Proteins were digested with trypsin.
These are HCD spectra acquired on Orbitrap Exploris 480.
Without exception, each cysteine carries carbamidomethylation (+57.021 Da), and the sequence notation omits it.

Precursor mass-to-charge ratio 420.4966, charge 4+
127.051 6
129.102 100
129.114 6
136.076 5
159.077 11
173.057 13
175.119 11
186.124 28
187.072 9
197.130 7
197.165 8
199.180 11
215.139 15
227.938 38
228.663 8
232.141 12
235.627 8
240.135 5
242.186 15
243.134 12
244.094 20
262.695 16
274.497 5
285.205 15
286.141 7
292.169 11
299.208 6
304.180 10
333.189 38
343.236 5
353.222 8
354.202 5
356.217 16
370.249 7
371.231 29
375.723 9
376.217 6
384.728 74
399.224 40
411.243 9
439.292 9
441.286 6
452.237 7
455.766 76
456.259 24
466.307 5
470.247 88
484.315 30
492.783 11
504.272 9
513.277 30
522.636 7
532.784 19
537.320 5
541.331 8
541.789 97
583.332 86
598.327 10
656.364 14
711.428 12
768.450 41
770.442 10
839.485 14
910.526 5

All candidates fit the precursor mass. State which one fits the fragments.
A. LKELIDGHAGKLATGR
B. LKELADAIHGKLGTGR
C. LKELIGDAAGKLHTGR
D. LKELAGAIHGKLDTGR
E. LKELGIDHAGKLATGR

Answer: C
b and y ions matched to peaks: 14 for A, 9 for B, 24 for C, 9 for D and 14 for E.

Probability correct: 0.99
Peak assignments: imm(R) 129.114, int TG 159.077, int GD 173.057, y1 175.119, int GK 186.124, int DA 187.072, int EL-CO 215.139, y2 232.141, y4^2 235.627, b2 242.186, int EL 243.134, int GDA 244.094, int IGD 286.141, y5^2 292.169, int GKL 299.208, y9^3 304.180, y3 333.189, a3 343.236, b3-H2O 353.222, b3-NH3 354.202, y6^2 356.217, b3 371.231, y7-H2O^2 375.723, b7-H2O^2 376.217, y7^2 384.728, y12^3 399.224, y8-H2O^2 411.243, y4-H2O 452.237, y9^2 455.766, b9^2 456.259, b4-H2O 466.307, y4 470.247, b4 484.315, y10-H2O^2 504.272, y10^2 513.277, y15^3 522.636, y11-H2O^2 532.784, y11^2 541.789, y5 583.332, y12^2 598.327, y6 711.428, y7 768.450, y8 839.485, y9 910.526